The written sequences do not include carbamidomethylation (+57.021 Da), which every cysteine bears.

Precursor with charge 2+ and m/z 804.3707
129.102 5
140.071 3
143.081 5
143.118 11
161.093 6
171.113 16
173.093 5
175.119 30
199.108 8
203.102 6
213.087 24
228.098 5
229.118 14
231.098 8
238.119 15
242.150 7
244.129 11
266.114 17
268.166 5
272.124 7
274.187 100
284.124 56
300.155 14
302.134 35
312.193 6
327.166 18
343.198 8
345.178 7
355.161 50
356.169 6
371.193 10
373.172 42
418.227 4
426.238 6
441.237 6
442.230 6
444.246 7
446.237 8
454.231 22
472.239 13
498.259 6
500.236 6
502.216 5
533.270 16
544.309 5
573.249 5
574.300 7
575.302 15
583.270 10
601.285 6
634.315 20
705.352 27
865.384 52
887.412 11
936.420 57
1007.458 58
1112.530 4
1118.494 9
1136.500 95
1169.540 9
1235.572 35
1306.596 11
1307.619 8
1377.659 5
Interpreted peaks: internal AA = 143.081, internal AV-CO = 143.118, internal AV = 171.113, internal TA = 173.093, y1 = 175.119, a2 = 203.102, b2-H2O = 213.087, internal VE = 229.118, b2 = 231.098, internal AAV = 242.150, internal TAA = 244.129, internal EAA = 272.124, y2 = 274.187, b3-H2O = 284.124, internal AVE = 300.155, b3 = 302.134, internal TAAV = 343.198, a4 = 345.178, b4-H2O = 355.161, internal AAVE = 371.193, b4 = 373.172, a5 = 444.246, y4 = 446.237, b5-H2O = 454.231, b5 = 472.239, y5 = 533.270, b6-H2O = 583.270, b6 = 601.285, y6 = 634.315, y7 = 705.352, y8 = 865.384, y9 = 936.420, y10 = 1007.458, y11-H2O = 1118.494, y11 = 1136.500, y12 = 1235.572, y13 = 1306.596
Top hit: ETAAVEAACATSGDVR (secure, 99%)
Formula: C63H106N20O27S
Calculated mass: 1606.7257 Da
Source protein: Dipeptidyl-peptidase (MXAN_0870, Q1DDZ2)
Organism: Myxococcus xanthus
Order not shown by the fragments: E1-T2, G13-D14

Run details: Material from Myxococcus xanthus DK 1622 was analysed. Experimental condition: strain: DK1622 derivative. Digestion of the proteins employed trypsin. Measurements were performed with Q Exactive as the instrument.